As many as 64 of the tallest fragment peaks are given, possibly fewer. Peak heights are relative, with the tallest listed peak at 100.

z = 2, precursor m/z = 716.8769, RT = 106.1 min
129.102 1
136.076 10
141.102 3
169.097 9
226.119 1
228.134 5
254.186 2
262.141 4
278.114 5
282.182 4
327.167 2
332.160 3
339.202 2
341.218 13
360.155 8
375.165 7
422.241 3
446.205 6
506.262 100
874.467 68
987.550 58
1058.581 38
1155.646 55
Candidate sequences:
* (carb)-AYPAIGTPIPFDK - 85%
Modifications: carbamylation on the N-terminus; Theoretical neutral mass: 1431.7398 Da; Bond coverage: 6 of 12; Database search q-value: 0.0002; Source protein: Collagen alpha-1(X) chain (COL10A1, Q03692); Stretches of unproven order: A1-Y2, G6-I9, P10-F11, D12-K13
What each peak is: 262.14: y2; 506.26: y4; 874.47: y8; 987.55: y9; 1058.58: y10; 1155.65: y11; 278.11: b2; 375.17: b3; 446.21: b4; 129.10: y1-H2O; 141.10: int(PA-CO); 169.10: int(PA); 282.18: int(PAI); 332.16: int(YPA); 339.20: int(PAIG); 360.16: int(PFD); 136.08: imm. Y

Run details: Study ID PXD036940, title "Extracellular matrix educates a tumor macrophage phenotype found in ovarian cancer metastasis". Origin (species): Homo sapiens. Sample details: clinical group: ovarian cancer metastasis; extract: ECM enrichment, urea solubilization, trypsin digest. The proteins had been digested by trypsin. Source instrument: Q Exactive.